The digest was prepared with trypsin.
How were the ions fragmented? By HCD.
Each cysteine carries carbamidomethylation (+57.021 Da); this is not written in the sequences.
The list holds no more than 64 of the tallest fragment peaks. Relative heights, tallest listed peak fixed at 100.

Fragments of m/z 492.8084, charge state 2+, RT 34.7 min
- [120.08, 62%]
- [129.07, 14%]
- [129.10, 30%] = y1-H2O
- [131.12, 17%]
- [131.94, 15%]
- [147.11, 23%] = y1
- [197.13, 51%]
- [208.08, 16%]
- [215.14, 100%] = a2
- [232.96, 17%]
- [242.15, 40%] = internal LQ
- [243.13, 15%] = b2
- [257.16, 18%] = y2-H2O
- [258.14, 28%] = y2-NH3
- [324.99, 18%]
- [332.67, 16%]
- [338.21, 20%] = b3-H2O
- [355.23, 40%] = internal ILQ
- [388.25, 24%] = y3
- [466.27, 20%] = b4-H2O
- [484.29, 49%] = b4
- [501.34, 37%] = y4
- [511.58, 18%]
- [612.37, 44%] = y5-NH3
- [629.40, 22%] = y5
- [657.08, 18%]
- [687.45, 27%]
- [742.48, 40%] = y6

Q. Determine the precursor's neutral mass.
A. 983.602 Da. Working: subtract the proton mass 1.00728 from the m/z, then multiply by 2.

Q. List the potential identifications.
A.
#1 EILQLLQK (almost certain)

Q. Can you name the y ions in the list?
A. y1, y3, y4, y5 and y6.

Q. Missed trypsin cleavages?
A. Count: 0.

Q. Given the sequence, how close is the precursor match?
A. From the calculated m/z, 492.8080, an error of +0.7 ppm follows.